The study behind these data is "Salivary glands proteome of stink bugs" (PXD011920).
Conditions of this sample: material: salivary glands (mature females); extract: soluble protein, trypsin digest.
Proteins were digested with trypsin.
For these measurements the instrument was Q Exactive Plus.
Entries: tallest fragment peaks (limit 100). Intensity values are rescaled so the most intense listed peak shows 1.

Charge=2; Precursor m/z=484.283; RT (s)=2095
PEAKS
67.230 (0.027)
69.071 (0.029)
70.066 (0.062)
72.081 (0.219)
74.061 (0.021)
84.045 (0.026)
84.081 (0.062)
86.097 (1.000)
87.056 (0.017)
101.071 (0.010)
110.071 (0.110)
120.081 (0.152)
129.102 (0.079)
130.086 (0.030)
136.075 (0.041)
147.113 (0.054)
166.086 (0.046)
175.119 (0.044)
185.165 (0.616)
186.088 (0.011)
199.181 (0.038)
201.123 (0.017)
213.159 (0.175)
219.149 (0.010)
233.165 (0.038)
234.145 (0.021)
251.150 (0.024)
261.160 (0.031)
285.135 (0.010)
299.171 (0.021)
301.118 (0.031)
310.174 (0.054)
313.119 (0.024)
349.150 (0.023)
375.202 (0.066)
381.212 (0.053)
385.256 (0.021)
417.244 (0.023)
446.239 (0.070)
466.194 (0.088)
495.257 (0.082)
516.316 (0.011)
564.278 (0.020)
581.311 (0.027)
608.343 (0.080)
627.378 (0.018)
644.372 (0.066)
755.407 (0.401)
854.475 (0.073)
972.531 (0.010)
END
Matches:
- IVFLNAYK: 0.99
Elemental formula: C48H74N10O11; Measured neutral mass: 966.551 Da
Explained peaks: imm. L/I 86.097, a2 185.165, y6 755.407, imm. V 72.081, b2 213.159, imm. F 120.081, y4 495.257, y5 608.343, y1-H2O 129.102, y7 854.475, int FLNA 446.239, int FLN 375.202, imm. K-NH3 84.081, y2 310.174, y1 147.113, y3 381.212, imm. Y 136.075, int FL-CO 233.165, int FL 261.160, y1-NH3 130.086, int NAY 349.150, int LNA 299.171, imm. N 87.056, int NA 186.088